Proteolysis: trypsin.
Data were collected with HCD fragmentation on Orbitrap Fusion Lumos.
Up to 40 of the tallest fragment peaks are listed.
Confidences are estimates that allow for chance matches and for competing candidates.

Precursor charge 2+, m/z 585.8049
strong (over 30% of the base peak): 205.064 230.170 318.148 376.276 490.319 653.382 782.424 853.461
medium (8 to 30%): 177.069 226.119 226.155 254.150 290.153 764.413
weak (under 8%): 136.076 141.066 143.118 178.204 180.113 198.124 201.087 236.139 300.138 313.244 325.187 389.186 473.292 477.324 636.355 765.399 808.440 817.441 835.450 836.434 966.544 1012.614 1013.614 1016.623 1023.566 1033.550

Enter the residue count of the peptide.
Residues: 8.

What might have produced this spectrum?
M(ox)GIAEYNK(tmt)
ID confidence: secure, 99%

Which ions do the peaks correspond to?
376.276: y_1 +K(tmt)
490.319: y_2 +N
653.382: y_3 +Y
782.424: y_4 +E
853.461: y_5 +A
966.544: y_6 +I
1023.566: y_7 +G
205.064: b_2 +M(ox)G
318.148: b_3 +I
389.186: b_4 +A
473.292: y_2-NH3
636.355: y_3-NH3
764.413: y_4-H2O
765.399: y_4-NH3
835.450: y_5-H2O
836.434: y_5-NH3
141.066: b_2-CH4SO
254.150: b_3-CH4SO
300.138: b_3-H2O
325.187: b_4-CH4SO
177.069: a_2
290.153: a_3
201.087: int. AE
136.076: immonium Y
230.170: intact tag